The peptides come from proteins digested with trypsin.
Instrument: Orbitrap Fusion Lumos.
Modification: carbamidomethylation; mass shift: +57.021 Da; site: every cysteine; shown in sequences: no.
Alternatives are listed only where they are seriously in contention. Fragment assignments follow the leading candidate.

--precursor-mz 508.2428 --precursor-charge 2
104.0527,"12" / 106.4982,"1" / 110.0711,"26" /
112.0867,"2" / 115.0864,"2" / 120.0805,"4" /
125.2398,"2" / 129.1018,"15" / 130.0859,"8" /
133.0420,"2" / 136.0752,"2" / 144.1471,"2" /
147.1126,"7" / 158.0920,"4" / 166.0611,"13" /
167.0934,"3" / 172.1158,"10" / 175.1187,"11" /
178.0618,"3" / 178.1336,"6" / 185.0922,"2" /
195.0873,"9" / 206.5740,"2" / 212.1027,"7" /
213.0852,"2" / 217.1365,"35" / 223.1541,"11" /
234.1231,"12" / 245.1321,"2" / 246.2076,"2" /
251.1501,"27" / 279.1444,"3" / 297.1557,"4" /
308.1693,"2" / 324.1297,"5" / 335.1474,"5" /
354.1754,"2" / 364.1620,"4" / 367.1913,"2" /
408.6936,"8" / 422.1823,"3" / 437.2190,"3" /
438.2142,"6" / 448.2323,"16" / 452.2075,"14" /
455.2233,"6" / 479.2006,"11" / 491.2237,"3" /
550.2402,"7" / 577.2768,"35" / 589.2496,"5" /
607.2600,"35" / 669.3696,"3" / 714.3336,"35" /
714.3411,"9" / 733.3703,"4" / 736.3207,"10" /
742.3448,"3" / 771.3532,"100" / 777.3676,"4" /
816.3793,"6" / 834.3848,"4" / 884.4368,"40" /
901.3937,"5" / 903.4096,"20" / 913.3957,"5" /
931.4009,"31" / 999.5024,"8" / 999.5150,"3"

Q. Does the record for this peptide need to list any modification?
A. No, none to report.

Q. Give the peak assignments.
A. imm. M 104.0527, imm. H 110.0711, imm. R-17 112.0867, imm. C(cam) 133.0420, y1-17 158.0920, int GH-28 167.0934, y1 175.1187, int GH 195.0873, a2 217.1365, b2 245.1321, int LGH 308.1693, int GHE 324.1297, y2 335.1474, y3 448.2323, b5-18 550.2402, y4 577.2768, y5 714.3336, y6 771.3532, y7 884.4368

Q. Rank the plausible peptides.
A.
- MLGHELCR (confidence 99%)

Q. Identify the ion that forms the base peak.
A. Peak at m/z 771.3532, assigned y6: the last 6 residues (GHELCR), charge 1+.